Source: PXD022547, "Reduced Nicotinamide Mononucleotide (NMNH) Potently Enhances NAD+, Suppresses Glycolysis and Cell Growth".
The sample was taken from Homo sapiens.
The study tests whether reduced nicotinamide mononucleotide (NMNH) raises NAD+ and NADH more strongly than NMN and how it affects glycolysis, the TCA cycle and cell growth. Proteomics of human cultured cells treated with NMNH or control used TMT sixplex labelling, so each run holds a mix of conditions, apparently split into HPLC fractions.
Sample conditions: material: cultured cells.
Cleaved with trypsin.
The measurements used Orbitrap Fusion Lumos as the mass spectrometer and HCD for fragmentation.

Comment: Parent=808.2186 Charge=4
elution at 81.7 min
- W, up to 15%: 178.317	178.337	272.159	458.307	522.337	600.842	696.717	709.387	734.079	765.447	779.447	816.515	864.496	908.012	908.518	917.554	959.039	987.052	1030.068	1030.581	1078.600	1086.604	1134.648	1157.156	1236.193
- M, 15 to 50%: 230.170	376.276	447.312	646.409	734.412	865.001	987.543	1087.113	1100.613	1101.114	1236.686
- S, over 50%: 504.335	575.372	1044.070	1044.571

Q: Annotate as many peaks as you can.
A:
y1 +K[TMT6plex] 376.276
y2 +A 447.312
y3 +G 504.335
y4 +A 575.372
y5 +A 646.409
y7 +GL 816.515
y8 +T 917.554
b8^2 600.842
b11^2 +PLF 779.447
b13^2 +GI 864.496
b14^2 +S 908.012
b16^2 +TG 987.052
b17^2 +N 1044.070
b18^2 +L 1100.613
b18^3 734.079
b19^2 +I 1157.156
b21^2 +TG 1236.193
internal ITG 272.159
cleaved tag 230.170
b18^3 13C 734.412
b13^2 13C 865.001
b14^2 13C 908.518
b17^2 13C 1044.571
b18^2 13C 1101.114

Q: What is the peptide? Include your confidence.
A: {"ILESDRK[TMT6plex]EPLFGISTGNLITGLAAGAK[TMT6plex]": 0.99}